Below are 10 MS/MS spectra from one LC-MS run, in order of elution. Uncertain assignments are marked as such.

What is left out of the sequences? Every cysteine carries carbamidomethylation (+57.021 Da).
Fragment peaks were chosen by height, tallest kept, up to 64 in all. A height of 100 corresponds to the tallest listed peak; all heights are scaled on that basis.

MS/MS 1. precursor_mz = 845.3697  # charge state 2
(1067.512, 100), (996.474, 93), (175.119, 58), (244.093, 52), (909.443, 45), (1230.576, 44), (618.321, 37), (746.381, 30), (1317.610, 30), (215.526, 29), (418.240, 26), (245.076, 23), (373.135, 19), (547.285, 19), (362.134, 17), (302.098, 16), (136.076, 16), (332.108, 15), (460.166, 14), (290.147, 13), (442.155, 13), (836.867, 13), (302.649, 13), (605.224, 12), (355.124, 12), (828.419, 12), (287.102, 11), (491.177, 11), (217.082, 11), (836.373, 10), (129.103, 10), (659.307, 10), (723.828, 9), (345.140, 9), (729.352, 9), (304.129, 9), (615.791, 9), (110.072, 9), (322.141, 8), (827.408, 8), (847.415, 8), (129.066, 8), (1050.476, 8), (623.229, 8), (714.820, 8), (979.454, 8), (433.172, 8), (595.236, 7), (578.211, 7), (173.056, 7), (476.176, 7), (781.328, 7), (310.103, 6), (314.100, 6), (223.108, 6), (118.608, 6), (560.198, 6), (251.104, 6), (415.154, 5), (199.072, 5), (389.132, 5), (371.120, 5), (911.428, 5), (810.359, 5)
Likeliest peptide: AGDESYASYQAEKDR (99%)
Modifications: none
Molecular formula: C70H104N20O29
Precursor mass error: -1.8 ppm
Bond coverage: 13 of 14
Species: Brachypodium distachyon
Measured neutral mass: 1688.725 Da
Identified fragments: b(2) = 129.066, immonium Y = 136.076, internal-GD = 173.056, y(1) = 175.119, internal-ES-H2O = 199.072, internal-ES = 217.082, internal-SY-CO = 223.108, b(3) = 244.093, internal-DE = 245.076, internal-SY = 251.104, y(2) = 290.147, internal-GDE = 302.098, internal-SYA-H2O = 304.129, internal-DES-H2O = 314.100, internal-SYA = 322.141, internal-DES = 332.108, a(4) = 345.140, b(4)-H2O = 355.124, b(4) = 373.135, internal-GDES = 389.132, y(3) = 418.240, b(5)-H2O = 442.155, b(5) = 460.166, y(4) = 547.285, a(6) = 595.236, b(6)-H2O = 605.224, y(10)²⁺ = 615.791, y(5) = 618.321, b(6) = 623.229, y(11)²⁺ = 659.307, y(12)-H2O²⁺ = 714.820, y(12)²⁺ = 723.828, y(6)-NH3 = 729.352, y(6) = 746.381, prec-H2O²⁺ = 836.373, y(7) = 909.443, y(8)-NH3 = 979.454, y(8) = 996.474, y(9)-NH3 = 1050.476, y(9) = 1067.512, y(10) = 1230.576, y(11) = 1317.610

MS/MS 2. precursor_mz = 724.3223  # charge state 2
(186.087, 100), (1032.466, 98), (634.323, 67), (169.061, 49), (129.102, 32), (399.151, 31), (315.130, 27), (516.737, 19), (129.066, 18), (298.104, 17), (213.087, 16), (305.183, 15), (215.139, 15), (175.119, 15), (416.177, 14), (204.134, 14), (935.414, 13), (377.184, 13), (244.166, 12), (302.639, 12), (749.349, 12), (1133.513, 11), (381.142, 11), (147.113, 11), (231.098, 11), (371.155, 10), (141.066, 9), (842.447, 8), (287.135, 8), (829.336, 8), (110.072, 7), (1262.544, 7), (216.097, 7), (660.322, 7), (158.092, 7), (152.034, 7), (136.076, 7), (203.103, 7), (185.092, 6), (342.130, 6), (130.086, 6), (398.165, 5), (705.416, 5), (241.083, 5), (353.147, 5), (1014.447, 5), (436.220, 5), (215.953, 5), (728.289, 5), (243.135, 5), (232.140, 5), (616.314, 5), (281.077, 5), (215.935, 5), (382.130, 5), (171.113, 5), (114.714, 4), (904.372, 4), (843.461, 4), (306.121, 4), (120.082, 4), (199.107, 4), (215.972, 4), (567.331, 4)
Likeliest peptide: GQETPGEDPTMTGK (99%)
Modifications: none
Molecular formula: C58H94N16O25S
Precursor mass error: +0.3 ppm
Bond coverage: 10 of 13
Species: Brachypodium distachyon
Measured neutral mass: 1446.630 Da
Identified fragments: y(1)-H2O = 129.102, y(1)-NH3 = 130.086, y(1) = 147.113, a(2) = 158.092, b(2)-NH3 = 169.061, internal-TP-CO = 171.113, internal-DP-CO = 185.092, b(2) = 186.087, internal-TP = 199.107, internal-ET-CO = 203.103, y(2) = 204.134, internal-DP = 213.087, internal-ET = 231.098, a(3) = 287.135, b(3)-NH3 = 298.104, y(3) = 305.183, b(3) = 315.130, internal-EDP = 342.130, b(4)-H2O = 398.165, b(4)-NH3 = 399.151, b(4) = 416.177, y(4) = 436.220, y(10)²⁺ = 516.737, y(6)-H2O = 616.314, y(6) = 634.323, y(7) = 749.349, y(9) = 935.414, y(10)-H2O = 1014.447, y(10) = 1032.466, y(11) = 1133.513

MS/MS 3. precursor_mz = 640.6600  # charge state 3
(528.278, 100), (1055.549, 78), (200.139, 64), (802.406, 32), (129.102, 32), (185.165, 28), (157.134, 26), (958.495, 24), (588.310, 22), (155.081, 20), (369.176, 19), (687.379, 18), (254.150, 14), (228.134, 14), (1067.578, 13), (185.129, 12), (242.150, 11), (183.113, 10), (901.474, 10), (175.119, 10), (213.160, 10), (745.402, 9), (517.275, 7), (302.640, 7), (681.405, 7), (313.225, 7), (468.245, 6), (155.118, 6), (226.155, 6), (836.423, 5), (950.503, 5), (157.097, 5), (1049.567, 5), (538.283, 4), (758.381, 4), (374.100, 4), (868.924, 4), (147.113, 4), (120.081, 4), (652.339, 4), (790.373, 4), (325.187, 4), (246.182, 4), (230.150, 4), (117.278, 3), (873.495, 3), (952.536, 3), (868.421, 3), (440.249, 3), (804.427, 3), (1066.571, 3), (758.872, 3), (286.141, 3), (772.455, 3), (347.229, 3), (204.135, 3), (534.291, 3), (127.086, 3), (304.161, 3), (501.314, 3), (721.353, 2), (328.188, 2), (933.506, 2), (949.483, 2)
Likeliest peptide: ALGVEM[+15.9949]DLSDKPM[+15.9949]GLGVR (90%)
Modifications: oxidation on M6 and oxidation on M13
Molecular formula: C80H138N22O28S2
Precursor mass error: +4.6 ppm
Bond coverage: 9 of 17
Species: Brachypodium distachyon
Measured neutral mass: 1918.958 Da
Identified fragments: a(2) = 157.134, y(1) = 175.119, b(2) = 185.129, b(3) = 242.150, y(5) = 501.314, y(10)²⁺ = 538.283, y(12)²⁺ = 652.339, y(7)-CH4SO = 681.405, y(7) = 745.402, y(14)-CH4SO²⁺ = 758.381, y(14)²⁺ = 790.373, y(16)-CH4SO²⁺ = 836.423, y(16)²⁺ = 868.421, y(16)²⁺ 13C = 868.924, y(8) = 873.495

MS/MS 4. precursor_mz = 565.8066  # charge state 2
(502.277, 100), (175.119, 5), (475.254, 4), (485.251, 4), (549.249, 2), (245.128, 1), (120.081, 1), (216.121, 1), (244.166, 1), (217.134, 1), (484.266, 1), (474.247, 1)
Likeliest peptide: AFCAIAPGVPK (60%)
Measured neutral mass: 1129.599 Da
Identified fragments: immonium F = 120.081, y(2) = 244.166

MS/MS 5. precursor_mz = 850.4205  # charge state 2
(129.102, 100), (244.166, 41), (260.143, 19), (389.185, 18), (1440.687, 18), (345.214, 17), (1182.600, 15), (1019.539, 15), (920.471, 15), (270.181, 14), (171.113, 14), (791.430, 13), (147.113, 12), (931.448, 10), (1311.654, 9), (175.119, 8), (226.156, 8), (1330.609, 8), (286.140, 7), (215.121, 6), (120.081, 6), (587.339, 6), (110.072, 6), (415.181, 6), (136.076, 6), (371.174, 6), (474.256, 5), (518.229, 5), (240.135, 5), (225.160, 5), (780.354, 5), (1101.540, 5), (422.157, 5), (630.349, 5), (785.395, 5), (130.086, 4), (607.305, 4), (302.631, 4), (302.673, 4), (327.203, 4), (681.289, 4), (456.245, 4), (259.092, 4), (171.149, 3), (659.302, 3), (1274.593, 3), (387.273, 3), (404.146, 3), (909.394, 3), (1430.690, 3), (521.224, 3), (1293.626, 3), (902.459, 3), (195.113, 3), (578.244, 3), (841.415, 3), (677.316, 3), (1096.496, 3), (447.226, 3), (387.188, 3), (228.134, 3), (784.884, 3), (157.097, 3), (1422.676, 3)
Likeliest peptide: MKEEYVEGFLETPK (99%)
Modifications: none
Molecular formula: C77H118N16O25S
Precursor mass error: +5.3 ppm
Bond coverage: 11 of 13
Species: Brachypodium distachyon
Measured neutral mass: 1698.826 Da
Identified fragments: immonium F = 120.081, y(1)-H2O = 129.102, y(1)-NH3 = 130.086, immonium Y = 136.076, y(1) = 147.113, y(2)-H2O = 226.156, y(2) = 244.166, internal-EE = 259.092, b(2) = 260.143, internal-VEG = 286.140, y(3)-H2O = 327.203, y(3) = 345.214, b(3)-H2O = 371.174, internal-KEE = 387.188, b(3) = 389.185, internal-EEY-H2O = 404.146, internal-EEY = 422.157, internal-EGFL = 447.226, y(4)-H2O = 456.245, y(4) = 474.256, b(4) = 518.229, internal-EEYV = 521.224, y(5) = 587.339, b(5) = 681.289, b(6) = 780.354, y(7) = 791.430, prec-H2O²⁺ = 841.415, y(8)-H2O = 902.459, b(7) = 909.394, y(8) = 920.471, y(9) = 1019.539, y(10) = 1182.600, y(11)-H2O = 1293.626, y(11) = 1311.654, y(12)-H2O = 1422.676, y(12) = 1440.687

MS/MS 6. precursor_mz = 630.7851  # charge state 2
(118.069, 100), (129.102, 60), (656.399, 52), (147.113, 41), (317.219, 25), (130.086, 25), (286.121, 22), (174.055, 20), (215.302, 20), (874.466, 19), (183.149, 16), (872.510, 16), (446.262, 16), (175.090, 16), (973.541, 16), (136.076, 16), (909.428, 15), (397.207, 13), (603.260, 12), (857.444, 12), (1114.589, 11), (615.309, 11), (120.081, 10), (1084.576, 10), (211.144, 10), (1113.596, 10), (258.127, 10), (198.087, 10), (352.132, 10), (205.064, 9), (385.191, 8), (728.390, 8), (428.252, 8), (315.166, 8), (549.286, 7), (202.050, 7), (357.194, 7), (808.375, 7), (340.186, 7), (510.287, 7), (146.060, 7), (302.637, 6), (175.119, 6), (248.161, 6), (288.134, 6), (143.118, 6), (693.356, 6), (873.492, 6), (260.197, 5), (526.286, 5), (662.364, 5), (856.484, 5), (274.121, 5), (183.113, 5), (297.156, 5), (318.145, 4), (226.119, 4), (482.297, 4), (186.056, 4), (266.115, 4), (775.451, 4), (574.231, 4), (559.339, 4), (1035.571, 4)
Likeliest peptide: M[+15.9949]GFTDEFLER (90%)
Modifications: oxidation on M1
Molecular formula: C55H81N13O19S
Precursor mass error: +5.1 ppm
Bond coverage: 5 of 9
Species: Brachypodium distachyon
Measured neutral mass: 1259.556 Da
Identified fragments: immonium F = 120.081, y(1) = 175.119, b(2) = 205.064, b(3)-CH4SO = 288.134, b(3) = 352.132, y(5) = 693.356, y(6) = 808.375, y(7) = 909.428

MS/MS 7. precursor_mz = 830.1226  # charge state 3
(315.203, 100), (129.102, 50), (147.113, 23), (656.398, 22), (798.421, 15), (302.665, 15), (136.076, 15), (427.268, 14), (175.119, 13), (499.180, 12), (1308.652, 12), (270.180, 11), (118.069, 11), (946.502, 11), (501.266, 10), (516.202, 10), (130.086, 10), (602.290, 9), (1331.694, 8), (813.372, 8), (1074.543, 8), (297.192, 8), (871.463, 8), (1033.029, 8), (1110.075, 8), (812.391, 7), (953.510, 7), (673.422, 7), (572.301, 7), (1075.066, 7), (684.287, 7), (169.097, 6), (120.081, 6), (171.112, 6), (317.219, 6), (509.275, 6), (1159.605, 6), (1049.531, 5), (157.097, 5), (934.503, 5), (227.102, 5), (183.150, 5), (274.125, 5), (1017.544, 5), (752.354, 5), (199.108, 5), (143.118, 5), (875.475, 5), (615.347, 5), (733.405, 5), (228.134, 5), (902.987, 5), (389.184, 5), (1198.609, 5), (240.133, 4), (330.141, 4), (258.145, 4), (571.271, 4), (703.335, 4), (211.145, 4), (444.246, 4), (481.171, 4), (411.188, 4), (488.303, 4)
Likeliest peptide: VGIANQTTMLKGETEEIGKLVEK (90%)
Modifications: none
Molecular formula: C107H186N28O37S
Precursor mass error: +8.2 ppm
Bond coverage: 9 of 22
Species: Brachypodium distachyon
Measured neutral mass: 2487.346 Da
Identified fragments: a(2) = 129.102, y(1)-NH3 = 130.086, y(1) = 147.113, b(2) = 157.097, y(2)-H2O = 258.145, b(3) = 270.180, y(4) = 488.303, y(6)-NH3 = 656.398, y(6) = 673.422, y(16)²⁺ = 902.987, y(17)²⁺ = 953.510, y(18)²⁺ = 1017.544, y(20)²⁺ = 1110.075, y(12) = 1331.694

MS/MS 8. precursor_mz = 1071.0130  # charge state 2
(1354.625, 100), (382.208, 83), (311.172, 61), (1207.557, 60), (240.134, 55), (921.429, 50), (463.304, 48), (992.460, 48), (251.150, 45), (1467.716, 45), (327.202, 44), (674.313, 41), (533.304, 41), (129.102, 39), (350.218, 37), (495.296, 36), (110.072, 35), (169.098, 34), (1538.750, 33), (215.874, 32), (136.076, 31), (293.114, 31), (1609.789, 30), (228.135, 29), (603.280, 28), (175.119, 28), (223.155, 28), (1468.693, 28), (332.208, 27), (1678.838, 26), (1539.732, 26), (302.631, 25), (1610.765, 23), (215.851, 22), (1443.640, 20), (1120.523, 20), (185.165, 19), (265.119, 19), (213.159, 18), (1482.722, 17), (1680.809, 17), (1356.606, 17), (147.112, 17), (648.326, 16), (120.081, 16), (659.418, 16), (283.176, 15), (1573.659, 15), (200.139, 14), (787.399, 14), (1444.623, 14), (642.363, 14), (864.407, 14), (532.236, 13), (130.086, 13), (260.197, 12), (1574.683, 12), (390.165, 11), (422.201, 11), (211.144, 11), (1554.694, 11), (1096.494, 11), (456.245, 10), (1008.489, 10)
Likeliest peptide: YEPAAAAIFSQAGSEDASSLR (99%)
Modifications: none
Molecular formula: C92H141N25O34
Precursor mass error: +1.9 ppm
Bond coverage: 15 of 20
Species: Brachypodium distachyon
Measured neutral mass: 2140.011 Da
Identified fragments: immonium F = 120.081, immonium Y = 136.076, y(1) = 175.119, internal-PAA = 240.134, a(2) = 265.119, b(2) = 293.114, internal-PAAA = 311.172, internal-AAAI = 327.202, internal-PAAAA = 382.208, b(3) = 390.165, internal-PAAAAI = 495.296, b(5) = 532.236, y(5) = 533.304, b(6) = 603.280, y(6) = 648.326, b(7) = 674.313, b(8) = 787.399, y(8) = 864.407, y(9) = 921.429, y(10) = 992.460, y(11) = 1120.523, y(12) = 1207.557, y(13) = 1354.625, y(14) = 1467.716, y(15) = 1538.750, y(16) = 1609.789, y(17) = 1680.809

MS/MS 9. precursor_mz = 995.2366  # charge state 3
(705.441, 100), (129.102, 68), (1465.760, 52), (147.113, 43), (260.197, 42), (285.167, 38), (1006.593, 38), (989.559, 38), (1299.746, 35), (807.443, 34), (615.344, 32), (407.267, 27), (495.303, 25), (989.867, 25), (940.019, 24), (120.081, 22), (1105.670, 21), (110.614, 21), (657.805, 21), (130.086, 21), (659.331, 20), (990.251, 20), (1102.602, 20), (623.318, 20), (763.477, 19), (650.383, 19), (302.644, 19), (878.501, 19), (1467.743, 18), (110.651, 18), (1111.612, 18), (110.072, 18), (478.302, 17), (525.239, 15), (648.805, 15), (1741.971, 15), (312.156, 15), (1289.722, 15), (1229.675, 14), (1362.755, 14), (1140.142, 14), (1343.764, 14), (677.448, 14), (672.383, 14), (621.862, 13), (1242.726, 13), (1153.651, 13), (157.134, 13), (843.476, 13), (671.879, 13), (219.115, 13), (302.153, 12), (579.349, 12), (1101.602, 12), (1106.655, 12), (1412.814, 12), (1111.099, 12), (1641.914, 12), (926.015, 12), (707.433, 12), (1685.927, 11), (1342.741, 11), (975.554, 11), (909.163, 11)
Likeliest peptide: AGRPIPIPGAGNQITQLGHVKDLATAFIK (99%)
Modifications: none
Molecular formula: C135H223N39O37
Precursor mass error: +3.8 ppm
Bond coverage: 19 of 28
Species: Brachypodium distachyon
Measured neutral mass: 2982.688 Da
Identified fragments: immonium H = 110.072, immonium F = 120.081, y(1)-H2O = 129.102, y(1)-NH3 = 130.086, y(1) = 147.113, y(2) = 260.197, b(3) = 285.167, y(3) = 407.267, y(4) = 478.302, b(5) = 495.303, internal-PGAGNQ = 525.239, y(5) = 579.349, b(13)²⁺ = 615.344, y(11)²⁺ = 621.862, y(6) = 650.383, b(14)²⁺ = 671.879, b(14)²⁺ 13C = 672.383, a(7) = 677.448, b(7) = 705.441, y(7) = 763.477, y(8) = 878.501, b(19)²⁺ = 940.019, b(20)²⁺ = 989.559, y(9) = 1006.593, b(12) = 1101.602, b(22)-NH3²⁺ = 1102.602, y(10) = 1105.670, b(22)²⁺ = 1111.099, y(22)²⁺ = 1140.142, b(13) = 1229.675, y(11) = 1242.726, y(12) = 1299.746, b(14) = 1342.741, b(27)²⁺ = 1362.755, y(13) = 1412.814, y(15) = 1641.914, b(18) = 1741.971

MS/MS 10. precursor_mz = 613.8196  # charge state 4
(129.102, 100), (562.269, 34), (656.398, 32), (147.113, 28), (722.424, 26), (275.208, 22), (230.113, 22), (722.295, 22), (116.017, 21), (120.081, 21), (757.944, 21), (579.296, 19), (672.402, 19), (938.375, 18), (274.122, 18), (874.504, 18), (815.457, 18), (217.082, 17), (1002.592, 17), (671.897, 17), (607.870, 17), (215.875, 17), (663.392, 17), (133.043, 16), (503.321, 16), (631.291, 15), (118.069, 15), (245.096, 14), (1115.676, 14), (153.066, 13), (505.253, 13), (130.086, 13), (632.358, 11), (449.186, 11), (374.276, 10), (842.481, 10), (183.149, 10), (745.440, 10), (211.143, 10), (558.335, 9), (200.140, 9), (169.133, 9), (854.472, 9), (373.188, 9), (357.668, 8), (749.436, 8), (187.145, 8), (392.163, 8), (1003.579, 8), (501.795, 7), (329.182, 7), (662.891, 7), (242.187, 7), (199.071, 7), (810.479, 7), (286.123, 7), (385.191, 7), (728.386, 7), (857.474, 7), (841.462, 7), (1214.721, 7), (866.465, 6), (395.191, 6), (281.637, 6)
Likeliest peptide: LPM[+15.9949]FGCTDATQVLKELEEVKK (99%)
Modifications: oxidation on M3
Molecular formula: C107H178N26O35S2
Precursor mass error: +4.2 ppm
Bond coverage: 18 of 20
Measured neutral mass: 2451.249 Da
Identified fragments: immonium F = 120.081, y(1)-H2O = 129.102, y(1)-NH3 = 130.086, immonium C(cam) = 133.043, y(1) = 147.113, a(2) = 183.149, internal-TD-H2O = 199.071, b(2) = 211.143, internal-TD = 217.082, internal-TQ = 230.113, internal-LK = 242.187, internal-PM[+15.9949] = 245.096, y(2) = 275.208, internal-TQV = 329.182, y(3) = 374.276, internal-PM[+15.9949]F = 392.163, internal-PM[+15.9949]FG = 449.186, y(8)²⁺ = 501.795, y(4) = 503.321, b(4) = 505.253, y(9)²⁺ = 558.335, b(5) = 562.269, y(10)²⁺ = 607.870, y(5) = 632.358, y(11)-H2O²⁺ = 662.891, y(11)-NH3²⁺ = 663.392, y(11)²⁺ = 671.897, y(11)²⁺ 13C = 672.402, b(6) = 722.295, y(12)²⁺ = 722.424, y(6) = 745.440, y(13)-NH3²⁺ = 749.436, y(13)²⁺ = 757.944, y(14)²⁺ = 815.457, y(7)-NH3 = 857.474, y(7) = 874.504, b(8) = 938.375, y(8) = 1002.592, y(9) = 1115.676, y(10) = 1214.721

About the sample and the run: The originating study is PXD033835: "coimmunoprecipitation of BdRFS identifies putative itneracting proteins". The sample material stems from Brachypodium distachyon. The study looks for proteins that interact with the Brachypodium distachyon Regulator of Stress and Flowering protein (BdRFS) in healthy leaf tissue. An N-terminally His-SUMO-tagged BdRFS, truncated by its first 45 residues to make it soluble, was used as bait for co-immunoprecipitation, and the eluted proteins were identified by LC-MS/MS. The sample: material: leaf; health: healthy; extract: co-immunoprecipitation eluate, in-gel trypsin digest. Digestion protease: trypsin. The peptide ions were fragmented by HCD; the mass spectrometer was Q Exactive HF.